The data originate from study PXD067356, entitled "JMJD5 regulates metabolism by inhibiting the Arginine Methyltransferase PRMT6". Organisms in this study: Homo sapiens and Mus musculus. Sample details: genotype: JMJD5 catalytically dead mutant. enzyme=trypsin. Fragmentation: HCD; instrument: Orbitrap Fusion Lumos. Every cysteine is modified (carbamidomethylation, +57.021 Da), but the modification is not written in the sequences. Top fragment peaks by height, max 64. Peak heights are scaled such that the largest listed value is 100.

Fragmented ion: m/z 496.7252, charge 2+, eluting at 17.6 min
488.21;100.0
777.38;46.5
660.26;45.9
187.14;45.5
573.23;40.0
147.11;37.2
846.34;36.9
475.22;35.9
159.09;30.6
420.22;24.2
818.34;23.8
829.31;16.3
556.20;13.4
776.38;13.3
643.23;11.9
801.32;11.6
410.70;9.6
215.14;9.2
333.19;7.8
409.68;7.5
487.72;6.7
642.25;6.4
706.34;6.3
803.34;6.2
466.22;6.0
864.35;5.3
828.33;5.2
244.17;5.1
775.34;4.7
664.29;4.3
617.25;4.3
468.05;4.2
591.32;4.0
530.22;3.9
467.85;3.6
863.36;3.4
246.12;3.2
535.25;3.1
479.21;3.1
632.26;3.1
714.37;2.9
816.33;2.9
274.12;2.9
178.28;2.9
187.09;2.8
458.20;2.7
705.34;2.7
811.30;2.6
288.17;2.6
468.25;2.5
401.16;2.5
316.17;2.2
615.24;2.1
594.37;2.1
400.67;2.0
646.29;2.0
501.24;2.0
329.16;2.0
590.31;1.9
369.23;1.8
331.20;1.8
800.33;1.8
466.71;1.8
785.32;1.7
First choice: (carb)-EREDSWK, probability 70%
Measured neutral mass: 991.436 Da
Fragment assignments: precursor-NH3^2+ = 488.21 | b5 = 660.26 | b4 = 573.23 | y1 = 147.11 | b6 = 846.34 | imm W = 159.09 | y3 = 420.22 | a6 = 818.34 | b6-NH3 = 829.31 | b4-NH3 = 556.20 | b5-NH3 = 643.23 | y6^2+ = 410.70 | y2 = 333.19 | precursor-H2O^2+ = 487.72 | b5-H2O = 642.25 | b6-H2O = 828.33 | y5 = 664.29 | int SW-CO = 246.12 | y4 = 535.25 | a5 = 632.26 | int SW = 274.12 | b3 = 458.20 | y2-NH3 = 316.17 | y5-H2O = 646.29 | b2 = 329.16